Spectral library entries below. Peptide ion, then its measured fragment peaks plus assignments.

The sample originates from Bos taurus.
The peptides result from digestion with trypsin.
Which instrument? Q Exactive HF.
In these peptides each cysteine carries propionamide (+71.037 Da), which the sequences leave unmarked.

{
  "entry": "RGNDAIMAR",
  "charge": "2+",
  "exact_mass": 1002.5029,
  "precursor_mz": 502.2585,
  "m_z": [70.066, 72.081, 74.715, 84.081, 86.097, 97.983, 101.071, 102.055, 104.053, 110.071, 112.087, 113.071, 114.066, 115.087, 116.070, 120.081, 125.558, 125.570, 125.684, 127.087, 129.102, 129.113, 133.095, 140.081, 141.103, 149.254, 155.081, 157.108, 158.092, 169.108, 175.091, 175.119, 177.102, 187.107, 197.102, 203.084, 205.098, 212.962, 212.994, 229.130, 231.157, 246.156, 284.173, 288.203, 303.557, 328.172, 345.200, 346.182, 354.186, 360.170, 371.214, 377.194, 406.604, 426.172, 443.199, 464.220, 472.735, 479.758, 481.249, 484.742, 485.232, 490.278, 491.716, 493.249, 493.745, 497.213, 514.238, 561.317, 599.325, 610.296, 627.321, 676.349, 690.951, 730.366, 741.334, 758.362, 790.388, 801.401, 812.380, 829.394, 830.386, 847.406, 927.445, 944.466],
  "RelativeIntensity": [168, 12, 12, 13, 75, 11, 35, 14, 189, 14, 131, 12, 57, 81, 35, 40, 84, 55, 33, 14, 15, 21, 12, 22, 15, 12, 20, 132, 114, 18, 21, 542, 50, 13, 29, 24, 21, 24, 15, 192, 19, 34, 27, 18, 18, 34, 24, 45, 21, 135, 45, 42, 14, 101, 553, 24, 93, 22, 48, 17, 36, 29, 18, 83, 999, 24, 104, 580, 44, 38, 250, 33, 17, 47, 40, 175, 33, 114, 30, 136, 68, 158, 18, 81],
  "ion": ["", "", "", "", "Imm-L/I", "", "", "", "Imm-M", "", "Imm-R-NH3", "", "", "", "", "", "", "", "", "", "", "a1", "", "", "", "", "", "y1-H2O", "y1-NH3", "", "internal MA-CO", "y1", "", "", "b2-NH3", "internal MA", "", "", "", "y2-NH3", "", "y2", "", "", "", "b3", "", "", "", "y3-NH3", "", "y3", "", "b4-NH3", "b4", "", "", "", "", "", "", "y4", "", "precursor-H2O^2", "precursor-NH3^2", "b5-NH3", "b5", "y5", "a6", "b6-NH3", "b6", "y6", "", "a7", "b7-NH3", "b7", "y7", "a8", "b8-NH3", "b8", "y8-NH3", "y8", "", ""]
}
Estimated probability: 99%